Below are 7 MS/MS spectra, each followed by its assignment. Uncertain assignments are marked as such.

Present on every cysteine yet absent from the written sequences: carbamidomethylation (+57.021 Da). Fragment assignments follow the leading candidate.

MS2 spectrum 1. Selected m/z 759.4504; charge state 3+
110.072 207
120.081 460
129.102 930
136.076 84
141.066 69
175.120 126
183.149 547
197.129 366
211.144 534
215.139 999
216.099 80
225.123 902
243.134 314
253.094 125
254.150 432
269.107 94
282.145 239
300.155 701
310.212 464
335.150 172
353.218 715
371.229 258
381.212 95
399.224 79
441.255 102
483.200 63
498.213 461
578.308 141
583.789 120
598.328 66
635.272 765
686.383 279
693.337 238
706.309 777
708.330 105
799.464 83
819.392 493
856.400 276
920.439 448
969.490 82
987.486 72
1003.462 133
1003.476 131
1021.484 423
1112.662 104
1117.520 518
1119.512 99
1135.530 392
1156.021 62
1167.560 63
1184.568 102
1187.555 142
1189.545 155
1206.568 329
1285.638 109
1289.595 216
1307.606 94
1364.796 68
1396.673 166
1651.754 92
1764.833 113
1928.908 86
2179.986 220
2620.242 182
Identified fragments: 686.38: y6, 799.46: y7 +L, 1112.66: y10 +TVI, 598.33: b6, 1364.80: b13, 129.10: y1-H2O
Leading candidate: GALRAEKPDLLTVILPQSLNK
Chance of being right: 90%
Next best: none
Modifications: none
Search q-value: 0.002
Observed mass: 2275.329 Da

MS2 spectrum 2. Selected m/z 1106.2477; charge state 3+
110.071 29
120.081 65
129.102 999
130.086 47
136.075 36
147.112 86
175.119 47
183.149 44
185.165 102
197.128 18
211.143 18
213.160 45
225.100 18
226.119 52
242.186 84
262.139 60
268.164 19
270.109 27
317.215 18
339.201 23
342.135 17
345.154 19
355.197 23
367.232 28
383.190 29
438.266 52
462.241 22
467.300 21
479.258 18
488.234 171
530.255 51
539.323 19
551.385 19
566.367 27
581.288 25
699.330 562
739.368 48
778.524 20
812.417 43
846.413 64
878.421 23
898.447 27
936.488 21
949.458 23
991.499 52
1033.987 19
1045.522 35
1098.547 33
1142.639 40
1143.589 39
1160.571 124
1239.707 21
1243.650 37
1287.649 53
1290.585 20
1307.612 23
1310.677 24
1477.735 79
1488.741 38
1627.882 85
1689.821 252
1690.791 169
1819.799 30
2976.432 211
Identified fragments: 147.11: y1 +K, 262.14: y2 +D, 488.23: y4 +PE, 699.33: y6 +PN, 812.42: y7 +I, 949.46: y8 +H, 1160.57: y10 +PN, 1307.61: y11 +F, 1477.74: y13 +GL, 739.37: y13(2+), 1689.82: y15 +PD, 2976.43: y28, 1488.74: y28(2+), 213.16: b2 +VL, 551.39: b5 +KPL, 778.52: b8 +GAV, 1627.88: b16, 129.10: y1-H2O, 130.09: y1-NH3, 1045.52: y9-H2O, 211.14: b4-NH3(2+), 185.17: a2, 242.19: int LK, 268.16: int PLG, 270.11: int PDG, 339.20: int PLGA, 383.19: int PDGL, 110.07: imm. H, 120.08: imm. F
Leading candidate: VLKPLGAVTSGSQFLEPDGLFPNHIPNPEDK
Chance of being right: 90%
Next best: none
Modifications: none
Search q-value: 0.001
Observed mass: 3315.721 Da

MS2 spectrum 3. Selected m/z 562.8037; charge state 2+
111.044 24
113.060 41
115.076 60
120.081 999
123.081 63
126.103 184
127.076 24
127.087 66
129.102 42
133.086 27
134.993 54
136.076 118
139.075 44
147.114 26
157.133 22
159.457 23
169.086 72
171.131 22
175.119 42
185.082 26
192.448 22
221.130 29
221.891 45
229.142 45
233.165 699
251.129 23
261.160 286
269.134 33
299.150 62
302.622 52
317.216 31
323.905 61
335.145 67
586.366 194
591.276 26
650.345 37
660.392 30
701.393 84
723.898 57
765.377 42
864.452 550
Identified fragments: 147.11: y1 +K, 317.22: y3 +VA, 650.35: y6 +GFE, 765.38: y7 +D, 864.45: y8 +V, 261.16: b2 +FL, 129.10: y1-H2O, 233.17: a2, 120.08: imm. F
Leading candidate: FLVDGFEVAK
Chance of being right: 70%
Next best: none of these - 30%
Observed mass: 1123.593 Da

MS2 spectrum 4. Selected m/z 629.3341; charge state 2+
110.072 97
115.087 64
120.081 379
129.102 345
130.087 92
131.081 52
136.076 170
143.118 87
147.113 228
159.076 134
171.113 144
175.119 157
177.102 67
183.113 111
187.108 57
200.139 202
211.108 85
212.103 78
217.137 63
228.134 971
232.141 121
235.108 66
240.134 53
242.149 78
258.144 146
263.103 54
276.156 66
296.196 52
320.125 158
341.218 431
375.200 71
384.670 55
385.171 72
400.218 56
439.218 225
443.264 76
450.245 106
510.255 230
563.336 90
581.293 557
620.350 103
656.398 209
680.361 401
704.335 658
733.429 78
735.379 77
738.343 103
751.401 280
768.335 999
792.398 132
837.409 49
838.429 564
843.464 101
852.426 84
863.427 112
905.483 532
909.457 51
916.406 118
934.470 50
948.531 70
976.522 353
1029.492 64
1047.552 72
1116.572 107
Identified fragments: -
Leading candidate: no reliable match
Observed mass: 1256.654 Da

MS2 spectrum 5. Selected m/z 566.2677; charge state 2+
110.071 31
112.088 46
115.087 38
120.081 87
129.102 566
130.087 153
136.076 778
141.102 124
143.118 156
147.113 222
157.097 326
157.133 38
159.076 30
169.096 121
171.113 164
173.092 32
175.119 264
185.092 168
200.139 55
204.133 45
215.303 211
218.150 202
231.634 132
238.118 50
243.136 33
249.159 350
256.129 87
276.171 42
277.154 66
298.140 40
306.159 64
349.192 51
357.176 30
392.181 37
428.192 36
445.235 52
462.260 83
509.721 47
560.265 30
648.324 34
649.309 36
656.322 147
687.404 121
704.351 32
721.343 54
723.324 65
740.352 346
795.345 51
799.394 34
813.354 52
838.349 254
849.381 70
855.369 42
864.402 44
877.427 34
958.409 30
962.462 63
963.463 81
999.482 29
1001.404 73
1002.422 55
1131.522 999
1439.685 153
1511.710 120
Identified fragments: 175.12: y1 +R, 306.16: y2 +M, 462.26: y3 +R, 740.35: y5 +YD, 855.37: y6 +D, 428.19: y6(2+), 509.72: y7(2+) +Y, 277.15: b2 +LY, 392.18: b3 +D, 445.24: y3-NH3, 560.27: y4-NH3, 723.32: y5-NH3, 838.35: y6-NH3, 1001.40: y7-NH3, 249.16: a2, 1131.52: precursor, 112.09: imm. R-NH3, 136.08: imm. Y
Leading candidate: LYDYDRMR
Chance of being right: 95%
Next best: none
Modifications: none
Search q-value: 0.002
Observed mass: 1130.521 Da

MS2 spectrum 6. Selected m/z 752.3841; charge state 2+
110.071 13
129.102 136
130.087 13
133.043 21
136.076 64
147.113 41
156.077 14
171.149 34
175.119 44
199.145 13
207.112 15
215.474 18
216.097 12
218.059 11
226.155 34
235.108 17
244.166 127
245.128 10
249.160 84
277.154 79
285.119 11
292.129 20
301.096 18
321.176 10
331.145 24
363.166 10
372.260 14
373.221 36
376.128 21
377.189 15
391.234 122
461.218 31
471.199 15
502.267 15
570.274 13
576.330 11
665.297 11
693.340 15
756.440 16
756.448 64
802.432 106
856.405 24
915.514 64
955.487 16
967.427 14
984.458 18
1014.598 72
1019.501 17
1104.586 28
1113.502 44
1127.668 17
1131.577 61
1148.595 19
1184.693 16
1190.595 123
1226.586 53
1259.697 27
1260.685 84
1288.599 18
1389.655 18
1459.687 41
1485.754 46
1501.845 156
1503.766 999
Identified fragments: 175.12: y1 +R, 373.22: y3 +PT, 756.45: y6 +NLR, 1190.60: y10, 199.15: b2 +VV, 955.49: y8-NH3, 1288.60: y11-NH3, 171.15: a2, 1503.77: precursor
Leading candidate: VVDSMTDNLRPTR
Chance of being right: 60%
Next best: none of these - 40%
Observed mass: 1502.754 Da

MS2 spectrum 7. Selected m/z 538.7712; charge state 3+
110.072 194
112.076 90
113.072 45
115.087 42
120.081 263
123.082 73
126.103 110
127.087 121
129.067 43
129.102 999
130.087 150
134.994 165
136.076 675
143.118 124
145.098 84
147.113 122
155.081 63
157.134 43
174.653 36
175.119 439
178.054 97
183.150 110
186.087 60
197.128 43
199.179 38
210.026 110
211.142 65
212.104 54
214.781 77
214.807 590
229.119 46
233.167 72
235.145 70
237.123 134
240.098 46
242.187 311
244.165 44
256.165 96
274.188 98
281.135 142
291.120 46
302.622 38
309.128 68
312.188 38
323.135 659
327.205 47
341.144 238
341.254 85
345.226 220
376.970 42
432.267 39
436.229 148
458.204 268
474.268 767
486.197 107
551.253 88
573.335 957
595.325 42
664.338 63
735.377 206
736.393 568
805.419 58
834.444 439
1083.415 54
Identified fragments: -
Leading candidate: unknown
Observed mass: 1613.292 Da

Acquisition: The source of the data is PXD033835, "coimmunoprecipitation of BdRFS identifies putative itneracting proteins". The specimen is from Brachypodium distachyon. The protease used was trypsin. Acquisition instrument: Q Exactive HF. The software merged each recognised isotope cluster into one peak at charge 1.